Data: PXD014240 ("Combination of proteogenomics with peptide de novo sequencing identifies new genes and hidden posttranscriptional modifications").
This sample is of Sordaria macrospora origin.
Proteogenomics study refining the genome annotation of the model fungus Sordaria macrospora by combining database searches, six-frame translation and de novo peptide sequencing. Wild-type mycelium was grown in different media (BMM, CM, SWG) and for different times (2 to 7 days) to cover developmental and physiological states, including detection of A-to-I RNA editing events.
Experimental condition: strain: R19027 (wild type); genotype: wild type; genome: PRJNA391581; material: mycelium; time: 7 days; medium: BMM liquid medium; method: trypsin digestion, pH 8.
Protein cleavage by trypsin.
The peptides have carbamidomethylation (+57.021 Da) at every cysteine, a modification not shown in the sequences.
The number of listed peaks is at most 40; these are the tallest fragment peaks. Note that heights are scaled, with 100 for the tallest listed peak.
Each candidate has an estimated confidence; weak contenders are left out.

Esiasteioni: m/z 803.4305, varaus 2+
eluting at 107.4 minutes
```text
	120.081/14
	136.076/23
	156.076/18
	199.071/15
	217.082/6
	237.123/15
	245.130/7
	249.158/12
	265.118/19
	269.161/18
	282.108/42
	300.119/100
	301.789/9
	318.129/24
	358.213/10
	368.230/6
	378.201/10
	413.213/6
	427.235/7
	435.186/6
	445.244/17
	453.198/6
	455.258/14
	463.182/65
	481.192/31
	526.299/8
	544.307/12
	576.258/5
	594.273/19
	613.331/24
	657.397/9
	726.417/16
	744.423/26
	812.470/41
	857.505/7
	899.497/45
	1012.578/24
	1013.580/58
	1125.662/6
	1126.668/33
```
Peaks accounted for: 300.119 b3-H2O, 463.182 b4-H2O, 899.497 y8, 812.470 y7, 481.192 b4, 318.129 b3, 1012.578 y9, 136.076 imm(Y), 594.273 b5, 265.118 TY internal, 269.161 y2, 156.076 y1, 445.244 ISPF internal, 237.123 TY-CO internal, 199.071 b2-H2O, 455.258 y4, 120.081 imm(F), 358.213 PFL internal, 378.201 TYI internal, 657.397 PFLSVL internal, 245.130 PF internal, 368.230 y3, 453.198 a4, 217.082 b2, 1125.662 y10
Peptide candidates:
1. DTTYIISPFLSVLH (prob. 99%)
Modifications: none
Explained intensity: 67%
Bond coverage: 10 of 13
Cleavage: one end was not made by the enzyme
Order taken from the database: D1-T2, P8-L10